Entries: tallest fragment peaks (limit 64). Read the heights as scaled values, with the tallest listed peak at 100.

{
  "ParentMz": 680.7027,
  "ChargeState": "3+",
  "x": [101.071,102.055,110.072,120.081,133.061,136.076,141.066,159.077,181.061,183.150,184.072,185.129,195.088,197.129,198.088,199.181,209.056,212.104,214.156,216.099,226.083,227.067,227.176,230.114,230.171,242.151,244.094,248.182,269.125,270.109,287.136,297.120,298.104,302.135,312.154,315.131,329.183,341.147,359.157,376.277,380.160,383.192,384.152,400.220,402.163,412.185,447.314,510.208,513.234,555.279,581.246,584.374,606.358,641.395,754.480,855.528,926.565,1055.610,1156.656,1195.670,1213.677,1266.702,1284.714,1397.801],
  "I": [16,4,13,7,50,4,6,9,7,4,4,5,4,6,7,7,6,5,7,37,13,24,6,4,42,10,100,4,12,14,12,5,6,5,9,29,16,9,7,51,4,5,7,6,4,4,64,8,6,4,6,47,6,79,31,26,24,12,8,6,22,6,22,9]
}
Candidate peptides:
1. DQASQLLAGTEATLGHAK[+229.1629] (prob. 0.99)
Calculated mass: 2039.0850 Da | Precursor mass error: +0.6 ppm | Share of listed intensity explained: 82% | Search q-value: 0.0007 | Protein: Laminin subunit alpha-5 (LAMA5, O15230) | Position in protein: 2259-2276 | Precursor neutral mass: 2039.086 Da
Peak assignments: y1 (376.277), y2 (447.314), y3 (584.374), y4 (641.395), y5 (754.480), y6 (855.528), y7 (926.565), y8 (1055.610), y9 (1156.656), y10 (1213.677), y11 (1284.714), y12 (1397.801), b2 (244.094), b3 (315.131), b4 (402.163), y10-H2O (1195.670), y11-H2O (1266.702), b2-H2O (226.083), b2-NH3 (227.067), b3-H2O (297.120), b3-NH3 (298.104), b4-H2O (384.152), a2 (216.099), a3 (287.136), AS-H2O internal (141.066), AS internal (159.077), LA internal (185.129), GH internal (195.088), LL-CO internal (199.181), AGT-H2O internal (212.104), QL-CO internal (214.156), LL internal (227.176), AGT internal (230.114), QL internal (242.151), TEA internal (302.135), SQL internal (329.183), AGTE internal (359.157), ASQL internal (400.220), Q immonium (101.071), E immonium (102.055), H immonium (110.072), intact tag (230.171)

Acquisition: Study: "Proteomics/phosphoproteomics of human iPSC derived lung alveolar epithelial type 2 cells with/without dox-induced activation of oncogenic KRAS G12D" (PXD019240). Biological source: Homo sapiens. The sample: strain: iPSC line with NKX2-1 GFP and SFTPC tdTomato reporters; material: iPSC-derived alveolar epithelial type 2 cells; genotype: doxycycline-inducible KRAS G12D in AAVS1; extract: whole proteome; tmt mix: doxycycline vs vehicle. Enzymatic digestion was performed using trypsin. Run on Q Exactive HF-X. Processing: isotope clusters collapsed and converted to charge 1; other peaks left as measured.